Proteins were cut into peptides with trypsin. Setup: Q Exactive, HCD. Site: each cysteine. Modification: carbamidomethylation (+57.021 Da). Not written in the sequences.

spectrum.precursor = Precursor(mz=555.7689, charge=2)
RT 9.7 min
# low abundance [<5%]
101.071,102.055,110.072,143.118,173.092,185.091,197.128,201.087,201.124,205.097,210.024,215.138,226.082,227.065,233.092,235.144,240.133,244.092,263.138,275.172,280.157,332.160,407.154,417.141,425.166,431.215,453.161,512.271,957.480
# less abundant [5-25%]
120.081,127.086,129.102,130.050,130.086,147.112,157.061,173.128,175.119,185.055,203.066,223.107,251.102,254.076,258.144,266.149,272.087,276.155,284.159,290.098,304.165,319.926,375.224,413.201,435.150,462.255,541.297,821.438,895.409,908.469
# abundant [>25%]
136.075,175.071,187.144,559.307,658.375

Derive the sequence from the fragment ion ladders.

The precursor appears at m/z 555.7689 with charge 2+; its neutral mass is 1109.523 Da.

Series: y; read from: C-terminus; start: water plus a proton (19.018):
y1 147.112: +128.094 = K
y2 276.155: +129.043 = E
y3 375.224: +99.069 = V
y4 462.255: +87.031 = S
y5 559.307: +97.052 = P
y6 658.375: +99.068 = V
y7 821.438: +163.063 = Y
y8 908.469: +87.031 = S
Intact peptide (MH+) less the final y ion: 202.06 = a gap (could be A + M, or D + S, in either order)

Starting from a proton (1.007), the b series reads from the N-terminus:
b2 203.066: +202.059 = a gap (could be A + M, or D + S, in either order)
b3 290.098: +87.032 = S
b4 453.161: +163.063 = Y

What the steps support is <gap 202.059>SYVPSVEK; they leave the rest open.

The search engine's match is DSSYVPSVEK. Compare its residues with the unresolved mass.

Gap 202.059 -> DS (202.059)
Peptide mass: 1109.524 Da (calculated).

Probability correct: 99%
Marked peaks:
mz,ion
102.055,imm(E)
129.102,y1-H2O
130.086,y1-NH3
136.075,imm(Y)
147.112,y1
175.071,a2
185.055,b2-H2O
185.091,internal PS
197.128,internal VP
203.066,b2
223.107,internal SY-CO
233.092,internal SY-H2O
235.144,internal YV-CO
251.102,internal SY
258.144,y2-H2O
263.138,internal YV
266.149,internal VPS-H2O
272.087,b3-H2O
276.155,y2
280.157,y5++
284.159,internal VPS
290.098,b3
375.224,y3
413.201,internal PSVE
425.166,a4
435.150,b4-H2O
453.161,b4
462.255,y4
541.297,y5-H2O
559.307,y5
658.375,y6
821.438,y7
908.469,y8